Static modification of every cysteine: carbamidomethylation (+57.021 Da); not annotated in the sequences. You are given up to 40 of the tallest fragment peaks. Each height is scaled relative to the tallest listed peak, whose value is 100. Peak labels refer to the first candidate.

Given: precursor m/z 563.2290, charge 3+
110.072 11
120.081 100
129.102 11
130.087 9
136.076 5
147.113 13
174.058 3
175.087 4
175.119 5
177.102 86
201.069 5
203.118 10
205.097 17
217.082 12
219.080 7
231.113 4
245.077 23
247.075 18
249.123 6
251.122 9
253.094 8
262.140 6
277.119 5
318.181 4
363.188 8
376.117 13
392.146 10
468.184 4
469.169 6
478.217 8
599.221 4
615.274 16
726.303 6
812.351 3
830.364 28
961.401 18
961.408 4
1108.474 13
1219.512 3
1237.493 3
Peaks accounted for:
* 147.113 = y1
* 262.140 = y2
* 363.188 = y3
* 478.217 = y4
* 615.274 = y5
* 830.364 = y7
* 961.401 = y8
* 1108.474 = y9
* 205.097 = b2
* 129.102 = y1-H2O
* 130.087 = y1-NH3
* 726.303 = y6-NH3
* 812.351 = y7-H2O
* 1219.512 = y10-H2O
* 177.102 = a2
* 201.069 = MS-H2O internal
* 217.082 = DT internal
* 219.080 = MS internal
* 245.077 = DE internal
* 247.075 = MD internal
* 249.123 = EF-CO internal
* 253.094 = HD internal
* 277.119 = EF internal
* 376.117 = MDE internal
* 392.146 = DEF internal
* 468.184 = SQHD internal
* 469.169 = HDTD internal
* 110.072 = H immonium
* 120.081 = F immonium
Proposed sequence: GFMDEFMSQHDTDK [99%]
Chemical formula: C71H102N18O26S2
Error: -0.1 ppm
Intensity explained: 89%
Bonds covered: 9 of 13
Protein: Unconventional myosin-IXa isoform X1 (LOC118274396, A0A9R0DC63)
Species: Spodoptera frugiperda
Order not shown by the fragments: G1-F2, M3-E5, S8-Q9

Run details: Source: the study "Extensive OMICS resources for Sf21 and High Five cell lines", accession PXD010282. Species in the dataset: Spodoptera frugiperda and Trichoplusia ni. The sample: strain: Sf21; material: cells; extract: tryptic peptides, high pH reversed-phase prefractionated; method: MaxQuant Andromeda peak list, HCD FTMS. Cleaved with trypsin. Where isotope peaks gave a fragment's charge, it was converted to its singly charged m/z.